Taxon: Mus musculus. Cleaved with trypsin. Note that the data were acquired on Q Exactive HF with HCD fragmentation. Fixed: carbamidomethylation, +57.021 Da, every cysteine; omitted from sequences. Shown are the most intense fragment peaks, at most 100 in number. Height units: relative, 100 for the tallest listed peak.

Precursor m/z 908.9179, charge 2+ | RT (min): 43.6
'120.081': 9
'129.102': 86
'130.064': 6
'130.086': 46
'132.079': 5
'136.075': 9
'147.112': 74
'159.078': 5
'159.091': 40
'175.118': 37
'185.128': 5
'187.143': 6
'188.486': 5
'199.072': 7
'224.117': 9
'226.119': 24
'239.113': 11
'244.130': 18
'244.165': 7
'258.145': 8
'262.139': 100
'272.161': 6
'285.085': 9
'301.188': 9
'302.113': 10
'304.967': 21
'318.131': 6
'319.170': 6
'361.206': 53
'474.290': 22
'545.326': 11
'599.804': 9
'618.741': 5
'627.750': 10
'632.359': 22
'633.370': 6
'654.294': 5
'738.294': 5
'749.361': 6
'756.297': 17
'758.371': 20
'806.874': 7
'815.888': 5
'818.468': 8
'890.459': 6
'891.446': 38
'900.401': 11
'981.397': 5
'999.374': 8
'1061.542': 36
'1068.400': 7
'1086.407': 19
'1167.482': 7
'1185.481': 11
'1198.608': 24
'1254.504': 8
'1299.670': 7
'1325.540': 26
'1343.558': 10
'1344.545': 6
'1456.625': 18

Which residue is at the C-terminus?
Lysine, K.

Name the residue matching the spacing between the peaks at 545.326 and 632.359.
The gap equals 87.033 and corresponds to serine (S), which has a residue mass of 87.032.

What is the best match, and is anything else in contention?
1. WDSETHNESVSALVDK (secure)

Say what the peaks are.
y1 (147.112), y2 (262.139), y3 (361.206), y4 (474.290), y5 (545.326), y6 (632.359), y8 (818.468), y10 (1061.542), y11 (1198.608), y11++ (599.804), y12 (1299.670), y14++ (758.371), y15++ (815.888), b2 (302.113), b6 (756.297), b8 (999.374), b9 (1086.407), b10 (1185.481), b12 (1343.558), b13 (1456.625), y1-H2O (129.102), y1-NH3 (130.086), y2-H2O (244.130), y14-H2O++ (749.361), y15-H2O++ (806.874), b6-H2O (738.294), b9-H2O (1068.400), b10-H2O (1167.482), b11-H2O (1254.504), b11-H2O++ (627.750), b12-H2O (1325.540), prec-NH3++ (900.401), int. SA (159.078), int. AL (185.128), int. TH (239.113), int. VSA (258.145), int. SAL (272.161), int. SET (318.131), immonium W (159.091)

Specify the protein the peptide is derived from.
Condensin complex subunit 2 (Ncaph, Q8C156), residues 321 to 336.

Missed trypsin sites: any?
Zero missed sites.

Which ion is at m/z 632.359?
The ion y6 gives the peak at m/z 632.359; it corresponds to the last 6 residues (SALVDK), charge 1+.